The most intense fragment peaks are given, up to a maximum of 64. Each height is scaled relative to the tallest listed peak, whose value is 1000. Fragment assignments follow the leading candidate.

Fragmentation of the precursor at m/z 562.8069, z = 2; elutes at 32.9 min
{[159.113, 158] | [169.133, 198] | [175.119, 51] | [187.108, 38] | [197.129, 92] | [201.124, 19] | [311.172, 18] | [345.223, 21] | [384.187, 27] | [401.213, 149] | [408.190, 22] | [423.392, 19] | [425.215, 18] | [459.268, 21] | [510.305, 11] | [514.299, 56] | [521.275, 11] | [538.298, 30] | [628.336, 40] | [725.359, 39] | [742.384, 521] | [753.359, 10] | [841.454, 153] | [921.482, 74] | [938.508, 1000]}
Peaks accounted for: 159.11 a2, 169.13 int. VP-CO, 175.12 y1, 187.11 b2, 197.13 int. VP, 311.17 int. PVN, 384.19 y3-NH3, 401.21 y3, 425.22 int. PVNN, 514.30 y4, 538.30 int. PVNNL, 628.34 y5, 725.36 y6-NH3, 742.38 y6, 841.45 y7, 921.48 y8-NH3, 938.51 y8
Best candidate: SVPVNNLPER
Certainty: 0.99
Modifications: none; Share of listed intensity explained: 95%; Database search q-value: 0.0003; Protein: Centromere protein F (CENPF, P49454); Position in protein: 3069-3078; Taxon: Homo sapiens; Order not fixed by the main ion series: S1-V2, P8-E9

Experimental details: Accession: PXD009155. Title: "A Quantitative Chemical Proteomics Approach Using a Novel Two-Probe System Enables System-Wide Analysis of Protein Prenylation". The study's record names Homo sapiens and Mus musculus. The peptides result from digestion with trypsin. Measurements were performed with Q Exactive as the instrument.